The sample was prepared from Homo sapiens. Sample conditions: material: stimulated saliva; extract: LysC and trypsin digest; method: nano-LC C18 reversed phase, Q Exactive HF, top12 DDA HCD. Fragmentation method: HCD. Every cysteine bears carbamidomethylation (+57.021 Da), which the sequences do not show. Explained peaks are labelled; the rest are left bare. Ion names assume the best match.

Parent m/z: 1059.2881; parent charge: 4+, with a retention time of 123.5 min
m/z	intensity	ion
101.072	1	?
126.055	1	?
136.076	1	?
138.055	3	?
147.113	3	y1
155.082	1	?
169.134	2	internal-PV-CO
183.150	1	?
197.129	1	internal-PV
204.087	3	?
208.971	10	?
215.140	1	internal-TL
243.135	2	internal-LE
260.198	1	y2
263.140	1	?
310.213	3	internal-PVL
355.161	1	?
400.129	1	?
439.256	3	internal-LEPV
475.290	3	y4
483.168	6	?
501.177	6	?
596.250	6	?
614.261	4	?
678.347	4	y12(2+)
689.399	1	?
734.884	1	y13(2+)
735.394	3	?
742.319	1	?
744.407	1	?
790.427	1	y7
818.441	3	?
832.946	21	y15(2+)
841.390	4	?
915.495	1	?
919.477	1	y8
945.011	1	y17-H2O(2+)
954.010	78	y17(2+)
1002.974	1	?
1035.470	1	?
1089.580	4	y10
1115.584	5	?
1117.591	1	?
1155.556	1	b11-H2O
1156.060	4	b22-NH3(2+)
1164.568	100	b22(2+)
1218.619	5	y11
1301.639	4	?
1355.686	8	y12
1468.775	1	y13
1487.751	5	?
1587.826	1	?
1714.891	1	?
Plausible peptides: {"[Acetyl]-LTGTSESLLDNLGNDLSNVVDKLEPVLHEGLETVDNTLK": 0.90}
Modifications: acetylation on the N-terminus
From protein: BPI fold-containing family A member 2 (BPIFA2, Q96DR5)
Protein's organism: Homo sapiens
Order not fixed by the main ion series: L1-K22, L23-E24, P25-V26, G30-L31, T33-D35, N36-T37